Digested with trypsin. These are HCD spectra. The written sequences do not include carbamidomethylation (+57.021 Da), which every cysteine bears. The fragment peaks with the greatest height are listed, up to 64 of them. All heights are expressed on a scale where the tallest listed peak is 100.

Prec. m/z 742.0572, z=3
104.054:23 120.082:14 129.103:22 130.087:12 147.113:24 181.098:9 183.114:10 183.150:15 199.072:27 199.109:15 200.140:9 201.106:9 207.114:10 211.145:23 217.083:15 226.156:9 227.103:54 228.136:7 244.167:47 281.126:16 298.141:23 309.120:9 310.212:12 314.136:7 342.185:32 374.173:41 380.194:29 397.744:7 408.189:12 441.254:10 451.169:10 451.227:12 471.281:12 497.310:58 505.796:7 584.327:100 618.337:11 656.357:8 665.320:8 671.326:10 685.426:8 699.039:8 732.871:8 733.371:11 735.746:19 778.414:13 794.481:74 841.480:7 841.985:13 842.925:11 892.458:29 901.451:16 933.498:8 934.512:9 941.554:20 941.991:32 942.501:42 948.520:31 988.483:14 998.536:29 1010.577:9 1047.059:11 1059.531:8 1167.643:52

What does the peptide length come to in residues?
The peptide has 20 residues.

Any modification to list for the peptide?
No, none to report.

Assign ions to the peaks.
m/z 147.113: y1
m/z 244.167: y2
m/z 618.337: y5
m/z 901.451: y8
m/z 451.227: y8(2+)
m/z 988.483: y9
m/z 842.925: y15(2+)
m/z 892.458: y16(2+)
m/z 941.991: y17(2+)
m/z 998.536: y18(2+)
m/z 1047.059: y19(2+)
m/z 342.185: b3
m/z 441.254: b4
m/z 1010.577: b9
m/z 505.796: b9(2+)
m/z 129.103: y1-18
m/z 130.087: y1-17
m/z 226.156: y2-18
m/z 201.106: a2
m/z 310.212: int PLV
m/z 314.136: int PES
m/z 104.054: imm M
m/z 942.501: y17(2+) isotope

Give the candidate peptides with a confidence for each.
MPLVVSRINPESPADTCIPK
Conf.: very strong, 99%
Other contenders: none in contention

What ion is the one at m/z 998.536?
At m/z 998.536 the ion is y18(2+), which denotes the last 18 residues (LVVSRINPESPADTCIPK), charge 2+.

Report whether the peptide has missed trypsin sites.
The sequence shows 1: after R7.

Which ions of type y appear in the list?
y1, y2, y5, y8, y9, y15, y16, y17, y18 and y19.

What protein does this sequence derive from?
Tyrosine-protein phosphatase non-receptor type 3 (PTPN3, P26045), residues 533 to 552.